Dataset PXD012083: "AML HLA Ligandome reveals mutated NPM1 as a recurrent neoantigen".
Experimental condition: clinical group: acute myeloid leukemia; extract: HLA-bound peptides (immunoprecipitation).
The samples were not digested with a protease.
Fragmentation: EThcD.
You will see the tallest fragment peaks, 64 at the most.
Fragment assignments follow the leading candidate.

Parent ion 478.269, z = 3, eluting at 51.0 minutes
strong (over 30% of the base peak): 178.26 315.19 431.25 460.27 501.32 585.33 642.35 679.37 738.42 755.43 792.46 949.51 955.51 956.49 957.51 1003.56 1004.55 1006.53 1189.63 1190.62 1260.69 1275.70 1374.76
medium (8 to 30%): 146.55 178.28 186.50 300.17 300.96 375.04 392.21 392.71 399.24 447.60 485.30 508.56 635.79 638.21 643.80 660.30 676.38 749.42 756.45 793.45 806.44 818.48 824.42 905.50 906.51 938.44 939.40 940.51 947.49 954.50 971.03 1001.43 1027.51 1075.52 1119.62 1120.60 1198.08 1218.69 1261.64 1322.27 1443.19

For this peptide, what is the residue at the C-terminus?
Arginine [R].

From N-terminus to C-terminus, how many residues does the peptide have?
14 residues in total.

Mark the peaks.
- 315.19: z3
- 431.25: c3
- 485.30: z5
- 501.32: y5
- 585.33: c5
- 642.35: c6
- 679.37: z7
- 755.43: c7
- 792.46: z8
- 949.51: c9
- 1003.56: z11
- 1006.53: c10
- 1119.62: c11
- 1189.63: z12
- 1218.69: c12
- 1260.69: z13
- 1275.70: c13

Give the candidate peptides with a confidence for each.
RAWGPGLHGGIVGR [secure, 99%]